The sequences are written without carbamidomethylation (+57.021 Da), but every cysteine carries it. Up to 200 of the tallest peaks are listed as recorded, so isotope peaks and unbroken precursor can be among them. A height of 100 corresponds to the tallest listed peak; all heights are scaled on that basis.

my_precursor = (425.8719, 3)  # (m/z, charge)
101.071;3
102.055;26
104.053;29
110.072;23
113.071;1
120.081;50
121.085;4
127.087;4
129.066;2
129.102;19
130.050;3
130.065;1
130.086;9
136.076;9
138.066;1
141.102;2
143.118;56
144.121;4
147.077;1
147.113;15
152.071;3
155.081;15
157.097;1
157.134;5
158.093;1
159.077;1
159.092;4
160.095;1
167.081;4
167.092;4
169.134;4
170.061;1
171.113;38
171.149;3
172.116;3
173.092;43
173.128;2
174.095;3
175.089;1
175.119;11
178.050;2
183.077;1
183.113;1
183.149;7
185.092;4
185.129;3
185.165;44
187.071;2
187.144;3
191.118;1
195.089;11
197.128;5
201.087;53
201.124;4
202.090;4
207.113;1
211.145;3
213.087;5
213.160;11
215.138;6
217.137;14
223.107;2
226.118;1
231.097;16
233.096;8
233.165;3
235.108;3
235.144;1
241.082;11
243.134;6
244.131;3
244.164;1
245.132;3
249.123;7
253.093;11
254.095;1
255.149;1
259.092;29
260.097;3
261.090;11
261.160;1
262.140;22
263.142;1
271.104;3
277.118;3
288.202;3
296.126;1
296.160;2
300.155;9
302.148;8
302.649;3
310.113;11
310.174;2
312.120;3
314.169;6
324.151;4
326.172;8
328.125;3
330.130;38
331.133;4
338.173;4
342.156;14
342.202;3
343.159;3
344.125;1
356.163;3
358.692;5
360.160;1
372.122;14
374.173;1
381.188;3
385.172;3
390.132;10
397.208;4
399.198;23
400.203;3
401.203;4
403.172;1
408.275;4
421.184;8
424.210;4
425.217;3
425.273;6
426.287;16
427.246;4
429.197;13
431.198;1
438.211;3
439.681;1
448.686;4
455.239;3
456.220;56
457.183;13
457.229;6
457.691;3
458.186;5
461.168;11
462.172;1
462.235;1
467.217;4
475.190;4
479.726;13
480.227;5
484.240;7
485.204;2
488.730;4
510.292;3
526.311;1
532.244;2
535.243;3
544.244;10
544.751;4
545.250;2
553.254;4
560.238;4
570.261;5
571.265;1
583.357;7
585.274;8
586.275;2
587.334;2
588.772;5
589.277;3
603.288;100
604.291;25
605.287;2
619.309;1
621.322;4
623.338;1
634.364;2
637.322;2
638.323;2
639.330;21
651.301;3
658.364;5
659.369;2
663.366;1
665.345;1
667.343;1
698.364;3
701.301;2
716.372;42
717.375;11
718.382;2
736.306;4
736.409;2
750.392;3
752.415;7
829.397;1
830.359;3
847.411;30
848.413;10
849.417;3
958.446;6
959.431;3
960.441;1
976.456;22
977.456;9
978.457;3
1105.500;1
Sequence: VAEEMIFGHDK - near certain, 99%
Calculated mass: 1274.5965 Da | Precursor mass error: -2.1 ppm | Explained intensity: 72% | Bond coverage: 10 of 10 | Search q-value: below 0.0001 | From protein: ATP-dependent zinc metalloprotease FtsH (ftsH, A0ABX6EL34) | Position in protein: 479-489 | Order not fixed by the main ion series: none
Fragment assignments:
- imm(E), 102.06
- imm(M), 104.05
- imm(H), 110.07
- imm(F), 120.08
- imm(F) 13C, 121.09
- y1-18, 129.10
- y1-17, 130.09
- a2, 143.12
- a2 13C, 144.12
- y1, 147.11
- internal-GH-28, 167.09
- b2, 171.11
- b2 13C, 172.12
- internal-AE-28, 173.09
- internal-AE-28 13C, 174.10
- internal-AE-18, 183.08
- internal-GH, 195.09
- internal-AE, 201.09
- internal-AE 13C, 202.09
- internal-MI-28, 217.14
- internal-EE-28, 231.10
- internal-EM-28, 233.10
- internal-IF-28, 233.17
- internal-EE-18, 241.08
- y2-18, 244.13
- internal-MI, 245.13
- internal-HD, 253.09
- internal-HD 13C, 254.10
- internal-EE, 259.09
- internal-EE 13C, 260.10
- internal-EM, 261.09
- internal-IF, 261.16
- y2, 262.14
- y2 13C, 263.14
- b3, 300.16
- y5^2, 302.15
- y5^2 13C, 302.65
- internal-GHD, 310.11
- internal-AEE-18, 312.12
- internal-AEE, 330.13
- internal-AEE 13C, 331.13
- internal-FGH, 342.16
- internal-FGH 13C, 343.16
- internal-EMI-18, 356.16
- y6^2, 358.69
- internal-EEM-18, 372.12
- internal-EMI, 374.17
- y3-18, 381.19
- internal-EEM, 390.13
- y3, 399.20
- y3 13C, 400.20
- a4, 401.20
- y7^2, 424.21
- b4, 429.20
- y4-18, 438.21
- internal-IFGH, 455.24
- y4, 456.22
- internal-FGHD, 457.18
- internal-FGHD 13C, 458.19
- internal-AEEM, 461.17
- internal-AEEM 13C, 462.17
- y8-18^2, 479.73
- y8-18^2 13C, 480.23
- y8^2, 488.73
- a5, 532.24
- y9-18^2, 544.24
- y9-18^2 13C, 544.75
- y9-18^2 13C2, 545.25
- y9^2, 553.25
- b5, 560.24
- y5-18, 585.27
- y5-18 13C, 586.28
- y10^2, 588.77
- y10^2 13C, 589.28
- y5, 603.29
- y5 13C, 604.29
- y6-18, 698.36
- y6, 716.37
- y6 13C, 717.38
- y6 13C2, 718.38
- y7-18, 829.40
- y7, 847.41
- y7 13C, 848.41
- y7 13C2, 849.42
- y8-18, 958.45
- y8-17, 959.43
- y8-17 13C, 960.44
- y8, 976.46
- y8 13C, 977.46
- y8 13C2, 978.46
- y9, 1105.50

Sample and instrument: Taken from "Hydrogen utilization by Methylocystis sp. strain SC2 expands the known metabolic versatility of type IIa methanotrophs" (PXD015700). Source species: Methylocystis hydrogenophila. Sample details: strain: SC2; material: cells. The enzyme used for digestion was trypsin. Run on Q Exactive.